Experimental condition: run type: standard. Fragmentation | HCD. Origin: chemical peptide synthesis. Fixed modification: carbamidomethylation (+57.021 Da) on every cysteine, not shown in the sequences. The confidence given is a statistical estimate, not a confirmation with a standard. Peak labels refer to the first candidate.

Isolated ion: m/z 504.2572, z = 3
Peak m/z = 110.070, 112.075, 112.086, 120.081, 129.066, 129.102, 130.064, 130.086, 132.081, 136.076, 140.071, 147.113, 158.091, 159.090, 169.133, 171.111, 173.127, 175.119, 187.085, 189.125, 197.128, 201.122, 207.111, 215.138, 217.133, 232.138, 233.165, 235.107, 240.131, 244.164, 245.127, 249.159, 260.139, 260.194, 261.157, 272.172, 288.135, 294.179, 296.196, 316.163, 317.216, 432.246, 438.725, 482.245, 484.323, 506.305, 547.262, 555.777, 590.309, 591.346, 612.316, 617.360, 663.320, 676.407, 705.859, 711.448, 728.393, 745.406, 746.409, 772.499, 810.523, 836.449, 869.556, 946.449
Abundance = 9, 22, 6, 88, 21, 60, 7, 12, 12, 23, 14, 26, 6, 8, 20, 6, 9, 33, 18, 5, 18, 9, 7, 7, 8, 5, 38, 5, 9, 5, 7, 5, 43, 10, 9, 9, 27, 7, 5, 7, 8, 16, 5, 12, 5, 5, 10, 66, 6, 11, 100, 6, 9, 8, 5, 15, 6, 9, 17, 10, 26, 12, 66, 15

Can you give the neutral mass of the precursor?
Evaluating 3 × (m/z − 1.00728) gives 1509.750 Da.

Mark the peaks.
112.086 -> Imm-R-NH3; 120.081 -> Imm-F; 158.091 -> y1-NH3; 159.090 -> Imm-W; 175.119 -> y1; 232.138 -> y2; 260.139 -> a2; 288.135 -> b2; 316.163 -> y3-NH3; 438.725 -> y8++; 482.245 -> y9++; 547.262 -> y10-NH3++; 555.777 -> y10++; 612.316 -> y11++; 663.320 -> y6; 946.449 -> y9-NH3

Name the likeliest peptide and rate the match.
1) TWIFSGRCGLTGR, 99%